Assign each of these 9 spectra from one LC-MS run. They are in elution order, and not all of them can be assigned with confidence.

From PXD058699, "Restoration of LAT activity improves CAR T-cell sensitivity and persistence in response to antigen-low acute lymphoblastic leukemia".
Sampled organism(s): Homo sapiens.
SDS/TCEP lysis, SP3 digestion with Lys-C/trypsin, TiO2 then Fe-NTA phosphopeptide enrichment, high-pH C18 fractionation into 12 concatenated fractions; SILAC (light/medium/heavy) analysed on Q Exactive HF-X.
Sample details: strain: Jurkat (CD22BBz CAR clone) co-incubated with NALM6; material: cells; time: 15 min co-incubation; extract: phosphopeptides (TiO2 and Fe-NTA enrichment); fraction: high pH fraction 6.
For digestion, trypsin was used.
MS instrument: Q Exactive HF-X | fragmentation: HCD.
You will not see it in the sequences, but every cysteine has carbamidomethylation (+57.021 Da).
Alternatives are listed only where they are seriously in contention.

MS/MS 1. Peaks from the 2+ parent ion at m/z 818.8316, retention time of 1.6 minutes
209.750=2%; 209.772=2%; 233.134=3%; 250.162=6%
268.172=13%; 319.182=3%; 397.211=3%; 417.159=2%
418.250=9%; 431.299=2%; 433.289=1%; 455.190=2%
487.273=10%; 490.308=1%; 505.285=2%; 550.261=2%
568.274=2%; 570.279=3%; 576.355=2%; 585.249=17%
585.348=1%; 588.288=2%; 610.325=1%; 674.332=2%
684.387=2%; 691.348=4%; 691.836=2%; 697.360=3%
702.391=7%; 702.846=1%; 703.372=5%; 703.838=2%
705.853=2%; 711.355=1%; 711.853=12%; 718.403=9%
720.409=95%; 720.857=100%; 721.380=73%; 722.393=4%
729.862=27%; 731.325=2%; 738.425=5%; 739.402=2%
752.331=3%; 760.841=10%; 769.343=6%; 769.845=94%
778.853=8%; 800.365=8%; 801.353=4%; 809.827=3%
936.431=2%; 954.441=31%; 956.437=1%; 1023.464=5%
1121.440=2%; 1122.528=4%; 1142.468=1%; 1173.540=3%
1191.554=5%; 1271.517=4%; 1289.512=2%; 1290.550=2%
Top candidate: SR[Label:13C(6)]S[Phospho]VS[Phospho]PCSNVESR[Label:13C(6)], probability 95%
PTMs: a heavy SILAC label on R2, phosphorylation on S3, phosphorylation on S5 and a heavy SILAC label on R13
Residues whose order the peaks leave open: S1-R2, P6-C7, N9-V10, S12-R13
Fragment ions:
b2-NH3: 233.134
b2: 250.162
y2: 268.172
b3-H3PO4: 319.182
y3: 397.211
b3: 417.159
b4-H3PO4: 418.250
b5-H3PO4: 585.249
y5: 610.325
y6: 697.360
prec-H3PO4^2: 769.845
prec-H2O^2: 809.827
y8-H2O: 936.431
y8: 954.441
y9-H3PO4: 1023.464
y9: 1121.440
y10-H3PO4: 1122.528
b10-H3PO4: 1142.468
b11-H3PO4: 1271.517

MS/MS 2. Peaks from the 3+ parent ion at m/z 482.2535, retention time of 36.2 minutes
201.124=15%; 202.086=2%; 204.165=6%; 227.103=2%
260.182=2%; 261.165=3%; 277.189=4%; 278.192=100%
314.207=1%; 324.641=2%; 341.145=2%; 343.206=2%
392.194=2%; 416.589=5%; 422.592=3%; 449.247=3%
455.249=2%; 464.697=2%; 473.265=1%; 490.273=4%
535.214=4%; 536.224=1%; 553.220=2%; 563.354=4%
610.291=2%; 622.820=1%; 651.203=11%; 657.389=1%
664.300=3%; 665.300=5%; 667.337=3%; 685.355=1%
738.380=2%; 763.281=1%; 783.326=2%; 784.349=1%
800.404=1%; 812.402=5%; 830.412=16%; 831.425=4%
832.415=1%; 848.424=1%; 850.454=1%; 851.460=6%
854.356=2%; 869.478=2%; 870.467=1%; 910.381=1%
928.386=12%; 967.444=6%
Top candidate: SILAK[Label:2H(4)]PSSS[Phospho]PDPR[Label:13C(6)], probability 45%; alternatively SILAK[Label:2H(4)]PSS[Phospho]SPDPR[Label:13C(6)], probability 10%; alternatively SILAK[Label:2H(4)]PS[Phospho]SSPDPR[Label:13C(6)], probability 5%; alternatively something else, probability 40%
Same sequence; the site is what is uncertain.
Fragment ions under the best match:
b2: 201.124
AK[Label:2H(4)] internal: 204.165
y2-H2O: 260.182
y2-NH3: 261.165
y2: 278.192
b3: 314.207
y8^2: 464.697
y4: 490.273
y11^2: 622.820
PSSS[Phospho]PD internal: 651.203
y8-H3PO4: 830.412
y8-H2O: 910.381
y8: 928.386

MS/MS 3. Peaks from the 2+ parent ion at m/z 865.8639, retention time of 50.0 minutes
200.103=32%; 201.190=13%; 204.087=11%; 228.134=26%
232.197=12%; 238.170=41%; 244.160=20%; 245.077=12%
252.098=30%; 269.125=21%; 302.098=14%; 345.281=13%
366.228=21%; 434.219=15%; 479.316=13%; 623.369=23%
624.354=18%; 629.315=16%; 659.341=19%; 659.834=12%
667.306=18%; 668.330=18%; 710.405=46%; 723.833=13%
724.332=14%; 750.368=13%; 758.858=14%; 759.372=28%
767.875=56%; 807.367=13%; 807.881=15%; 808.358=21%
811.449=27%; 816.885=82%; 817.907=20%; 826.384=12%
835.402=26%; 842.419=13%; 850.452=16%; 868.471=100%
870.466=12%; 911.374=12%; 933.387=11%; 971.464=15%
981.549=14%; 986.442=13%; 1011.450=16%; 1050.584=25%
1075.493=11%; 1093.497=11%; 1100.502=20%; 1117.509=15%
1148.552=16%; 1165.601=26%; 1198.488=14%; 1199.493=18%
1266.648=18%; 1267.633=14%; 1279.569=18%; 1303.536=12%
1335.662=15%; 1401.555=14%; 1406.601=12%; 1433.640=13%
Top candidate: AQS[Phospho]TDS[Phospho]LGTSGSLQSK[Label:2H(4)], probability 95%
PTMs: phosphorylation on S3, phosphorylation on S6 and a SILAC label on K16
Residues whose order the peaks leave open: A1-Q2, S3-D5, G11-S12, S15-K16
Fragment ions:
b2: 200.103
y2: 238.170
b3-H3PO4: 269.125
y3: 366.228
y4: 479.316
y6: 623.369
y7: 710.405
y8: 811.449
prec-H3PO4^2: 816.885
y9-H2O: 850.452
y9: 868.471
y10: 981.549
y11-H3PO4: 1050.584
y11: 1148.552
y12-H3PO4: 1165.601
y13-H3PO4: 1266.648
y14-H3PO4: 1433.640

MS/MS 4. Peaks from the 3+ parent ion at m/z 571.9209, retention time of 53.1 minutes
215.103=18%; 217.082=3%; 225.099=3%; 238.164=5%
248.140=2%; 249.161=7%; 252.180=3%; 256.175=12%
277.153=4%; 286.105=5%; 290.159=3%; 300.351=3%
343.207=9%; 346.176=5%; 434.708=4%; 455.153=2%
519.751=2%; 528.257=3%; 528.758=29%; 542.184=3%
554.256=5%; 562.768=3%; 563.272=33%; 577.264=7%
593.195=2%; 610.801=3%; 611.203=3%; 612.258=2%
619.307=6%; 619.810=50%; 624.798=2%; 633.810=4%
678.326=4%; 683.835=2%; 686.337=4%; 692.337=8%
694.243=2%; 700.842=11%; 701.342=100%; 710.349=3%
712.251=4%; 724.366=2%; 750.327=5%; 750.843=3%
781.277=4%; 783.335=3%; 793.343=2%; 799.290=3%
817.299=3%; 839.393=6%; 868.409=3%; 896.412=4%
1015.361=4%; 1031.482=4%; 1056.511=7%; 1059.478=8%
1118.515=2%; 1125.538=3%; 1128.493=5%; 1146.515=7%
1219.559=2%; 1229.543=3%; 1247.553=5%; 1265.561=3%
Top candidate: M[Oxidation]AEFTSYK[Label:2H(4)]ETAS[Phospho]SR[Label:13C(6)], probability 15%; alternatively M[Oxidation]AEFTSYK[Label:2H(4)]ET[Phospho]ASSR[Label:13C(6)], probability 15%; alternatively M[Oxidation]AEFTSYK[Label:2H(4)]ETASS[Phospho]R[Label:13C(6)], probability 10%; alternatively something else, probability 60%
Same sequence; the site is what is uncertain.
Fragment ions under the best match:
y7^2: 434.708
b9^2: 554.256
y7: 868.409
y8: 1031.482
y9: 1118.515
y10: 1219.559

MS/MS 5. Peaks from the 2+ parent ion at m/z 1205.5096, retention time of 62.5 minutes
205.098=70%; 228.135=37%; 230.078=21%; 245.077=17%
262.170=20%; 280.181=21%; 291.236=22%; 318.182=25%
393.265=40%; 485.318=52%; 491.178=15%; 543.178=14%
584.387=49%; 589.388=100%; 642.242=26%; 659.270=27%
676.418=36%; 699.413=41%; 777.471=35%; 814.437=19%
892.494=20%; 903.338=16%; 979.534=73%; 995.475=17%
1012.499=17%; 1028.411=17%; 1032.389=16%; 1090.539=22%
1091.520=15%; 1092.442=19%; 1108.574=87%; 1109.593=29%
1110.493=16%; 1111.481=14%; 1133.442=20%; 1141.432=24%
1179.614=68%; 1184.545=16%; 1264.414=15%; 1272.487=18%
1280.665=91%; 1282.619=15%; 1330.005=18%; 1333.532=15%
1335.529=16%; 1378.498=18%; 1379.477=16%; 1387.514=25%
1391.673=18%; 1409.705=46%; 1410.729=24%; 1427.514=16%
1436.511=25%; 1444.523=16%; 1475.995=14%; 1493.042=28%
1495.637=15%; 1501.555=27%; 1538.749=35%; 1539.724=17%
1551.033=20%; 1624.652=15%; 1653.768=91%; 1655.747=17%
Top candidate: SSSNDS[Phospho]VDEETAESDTSPVLEK[Label:2H(4)], probability 80%; alternatively S[Phospho]SSNDSVDEETAESDTSPVLEK[Label:2H(4)], probability 5%; alternatively SS[Phospho]SNDSVDEETAESDTSPVLEK[Label:2H(4)], probability 5%; alternatively SSS[Phospho]NDSVDEETAESDTSPVLEK[Label:2H(4)], probability 5%
Same sequence; the site is what is uncertain.
Fragment ions under the best match:
ND internal: 230.078
DE internal: 245.077
y2-H2O: 262.170
y2: 280.181
y3: 393.265
b5: 491.178
y5: 589.388
b7-H3PO4: 659.270
y6: 676.418
y7: 777.471
y8: 892.494
b9-H3PO4: 903.338
y9: 979.534
b10-H3PO4: 1032.389
y10: 1108.574
b11-H3PO4: 1133.442
y11: 1179.614
y12: 1280.665
b13-H3PO4: 1333.532
y13-H2O: 1391.673
y13: 1409.705
y14: 1538.749
y15: 1653.768

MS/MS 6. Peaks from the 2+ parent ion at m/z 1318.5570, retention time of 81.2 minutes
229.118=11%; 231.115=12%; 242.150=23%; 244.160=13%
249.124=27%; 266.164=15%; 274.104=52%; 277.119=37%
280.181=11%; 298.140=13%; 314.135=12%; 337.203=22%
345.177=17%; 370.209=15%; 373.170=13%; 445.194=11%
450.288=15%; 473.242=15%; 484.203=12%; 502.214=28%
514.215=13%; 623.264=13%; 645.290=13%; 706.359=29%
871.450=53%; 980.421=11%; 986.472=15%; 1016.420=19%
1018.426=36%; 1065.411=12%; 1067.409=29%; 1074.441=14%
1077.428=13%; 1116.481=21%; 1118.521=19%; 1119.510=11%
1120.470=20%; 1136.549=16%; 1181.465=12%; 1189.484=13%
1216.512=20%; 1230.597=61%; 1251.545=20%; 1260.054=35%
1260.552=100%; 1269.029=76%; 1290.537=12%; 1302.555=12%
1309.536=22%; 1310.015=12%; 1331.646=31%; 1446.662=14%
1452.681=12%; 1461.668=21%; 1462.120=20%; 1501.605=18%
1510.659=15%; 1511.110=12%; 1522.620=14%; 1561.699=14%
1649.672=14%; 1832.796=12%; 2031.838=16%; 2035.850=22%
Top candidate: DSLEK[Label:2H(4)]ES[Phospho]SDDDTPFDGSNYLADK[Label:2H(4)], probability 55%; alternatively DSLEK[Label:2H(4)]ESS[Phospho]DDDTPFDGSNYLADK[Label:2H(4)], probability 40%
Same sequence; the site is what is uncertain.
Fragment ions under the best match:
y2: 266.164
b3-H2O: 298.140
DTP internal: 314.135
y3: 337.203
b4: 445.194
y4: 450.288
b6: 706.359
y8: 871.450
y9: 986.472
y11: 1230.597
prec-H2O^2: 1309.536
y12: 1331.646
y13: 1446.662
y14: 1561.699
y17-H3PO4: 1832.796

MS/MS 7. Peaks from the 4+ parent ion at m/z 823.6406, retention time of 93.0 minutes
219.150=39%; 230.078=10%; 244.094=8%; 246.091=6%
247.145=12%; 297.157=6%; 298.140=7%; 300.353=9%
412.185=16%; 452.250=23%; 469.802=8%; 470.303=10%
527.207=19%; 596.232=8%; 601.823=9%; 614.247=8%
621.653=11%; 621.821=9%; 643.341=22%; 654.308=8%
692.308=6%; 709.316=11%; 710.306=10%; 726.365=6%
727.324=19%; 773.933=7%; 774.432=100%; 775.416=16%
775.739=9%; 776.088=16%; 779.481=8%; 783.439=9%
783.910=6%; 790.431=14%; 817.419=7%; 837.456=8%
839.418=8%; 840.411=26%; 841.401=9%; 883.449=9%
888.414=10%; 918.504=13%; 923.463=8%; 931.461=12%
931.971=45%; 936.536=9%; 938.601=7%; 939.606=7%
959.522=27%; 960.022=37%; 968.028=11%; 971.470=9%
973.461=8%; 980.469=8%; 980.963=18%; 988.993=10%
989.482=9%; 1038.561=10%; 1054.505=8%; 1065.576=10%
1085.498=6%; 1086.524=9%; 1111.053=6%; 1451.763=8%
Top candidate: FVPAENDSILMNPAQDGEVQLSQNDDK[Label:2H(4)]T[Phospho]K[Label:2H(4)], probability 60%; alternatively FVPAENDSILMNPAQDGEVQLS[Phospho]QNDDK[Label:2H(4)]TK[Label:2H(4)], probability 30%
Same sequence; the site is what is uncertain.
Fragment ions under the best match:
a2: 219.150
b2: 247.145
PAQ internal: 297.157
PAE internal: 298.140
PAEN internal: 412.185
PAEND internal: 527.207
PAENDS internal: 614.247
y17^3: 654.308
y14-H3PO4^2: 783.910
y22^3: 840.411
y16-H3PO4^2: 883.449
y15-NH3^2: 888.414
y17-H3PO4^2: 931.971
b9: 973.461
y17^2: 980.963
y18-H3PO4^2: 988.993
y9-H3PO4: 1038.561
y19-H3PO4^2: 1054.505
y20-H3PO4^2: 1111.053
y13-H3PO4: 1451.763

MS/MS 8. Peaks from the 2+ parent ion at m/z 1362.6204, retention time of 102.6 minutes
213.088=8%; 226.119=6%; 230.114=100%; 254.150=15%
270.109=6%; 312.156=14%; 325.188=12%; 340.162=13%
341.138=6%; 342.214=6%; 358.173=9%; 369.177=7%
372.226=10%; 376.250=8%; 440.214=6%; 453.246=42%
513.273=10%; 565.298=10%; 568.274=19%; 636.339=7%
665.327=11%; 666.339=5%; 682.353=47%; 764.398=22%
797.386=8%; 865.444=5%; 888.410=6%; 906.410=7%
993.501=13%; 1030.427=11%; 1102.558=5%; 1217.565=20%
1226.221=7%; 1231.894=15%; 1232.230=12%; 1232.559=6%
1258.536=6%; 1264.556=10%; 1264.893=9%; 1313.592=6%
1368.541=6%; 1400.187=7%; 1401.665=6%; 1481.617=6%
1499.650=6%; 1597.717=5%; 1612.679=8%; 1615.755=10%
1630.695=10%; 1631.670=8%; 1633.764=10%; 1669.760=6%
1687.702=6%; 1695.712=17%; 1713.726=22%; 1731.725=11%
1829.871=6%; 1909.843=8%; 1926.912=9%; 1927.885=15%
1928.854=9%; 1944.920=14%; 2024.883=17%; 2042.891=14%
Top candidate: ELLTSDS[Phospho]PPHNDIMTPVDPGVAQPN, probability 60%; alternatively ELLTS[Phospho]DSPPHNDIMTPVDPGVAQPN, probability 15%; alternatively ELLT[Phospho]SDSPPHNDIMTPVDPGVAQPN, probability 10%
Same sequence; the site is what is uncertain.
Fragment ions under the best match:
y2-NH3: 213.088
QP internal: 226.119
y2: 230.114
PGV internal: 254.150
DPG internal: 270.109
PVD internal: 312.156
PGVA internal: 325.188
y3-H2O: 340.162
y3: 358.173
VDPG internal: 369.177
PGVAQ internal: 453.246
PVDPGV internal: 565.298
y6-NH3: 568.274
y7-NH3: 665.327
y7: 682.353
y8: 797.386
y10: 993.501
y23-H2O^2: 1232.559
b12-H2O: 1368.541
b13-H3PO4: 1401.665
b13-H2O: 1481.617
b13: 1499.650
b14-H2O: 1612.679
b14: 1630.695
b15-H3PO4: 1633.764
b15-H2O: 1713.726
b15: 1731.725
b17-H3PO4: 1829.871
b17-H2O: 1909.843
b17: 1927.885
b18-H3PO4: 1944.920
b18-H2O: 2024.883
b18: 2042.891

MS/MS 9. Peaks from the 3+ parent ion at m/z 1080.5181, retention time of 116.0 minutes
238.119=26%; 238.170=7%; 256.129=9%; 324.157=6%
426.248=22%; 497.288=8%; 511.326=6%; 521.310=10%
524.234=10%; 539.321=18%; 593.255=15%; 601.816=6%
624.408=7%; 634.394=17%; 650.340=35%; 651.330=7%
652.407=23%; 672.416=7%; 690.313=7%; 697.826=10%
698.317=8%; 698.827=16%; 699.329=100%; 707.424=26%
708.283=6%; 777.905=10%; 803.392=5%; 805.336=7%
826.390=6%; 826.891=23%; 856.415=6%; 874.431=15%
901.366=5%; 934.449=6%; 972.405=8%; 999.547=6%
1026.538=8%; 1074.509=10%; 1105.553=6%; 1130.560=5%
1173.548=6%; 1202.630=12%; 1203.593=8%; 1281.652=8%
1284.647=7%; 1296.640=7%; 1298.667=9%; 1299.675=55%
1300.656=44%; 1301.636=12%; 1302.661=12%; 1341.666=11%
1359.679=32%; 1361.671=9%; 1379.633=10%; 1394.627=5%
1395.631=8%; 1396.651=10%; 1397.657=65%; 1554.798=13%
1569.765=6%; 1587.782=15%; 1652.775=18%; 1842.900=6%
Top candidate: ATGPVLISTADFEGPMPSAPPEAES[Phospho]PLASTSK[Label:2H(4)], probability 90%
PTMs: phosphorylation on S25 and a SILAC label on K32
Residues whose order the peaks leave open: A1-L6, S8-D11, F12-E13, P15-M16, P17-A19, P20-E22, A23-E24, P26-L27, S29-T30, S31-K32
Fragment ions:
TGP-H2O internal: 238.119
y2: 238.170
TGP internal: 256.129
PPE internal: 324.157
y4: 426.248
y5: 497.288
a6: 511.326
b6-H2O: 521.310
PPEAE internal: 524.234
b6: 539.321
y12-H3PO4^2: 601.816
a7: 624.408
b7-H2O: 634.394
y13-H3PO4^2: 650.340
b7: 652.407
y13^2: 699.329
y7: 707.424
y16-H3PO4^2: 777.905
y16^2: 826.891
y8-H2O: 856.415
y8: 874.431
b11: 1026.538
y10: 1074.509
y12-H3PO4: 1202.630
b13-H2O: 1284.647
y13-H3PO4: 1299.675
b13: 1302.661
b14-H2O: 1341.666
b14: 1359.679
y13-H2O: 1379.633
y13: 1397.657
y16-H3PO4: 1554.798
b16-H2O: 1569.765
b16: 1587.782
y16: 1652.775
b19: 1842.900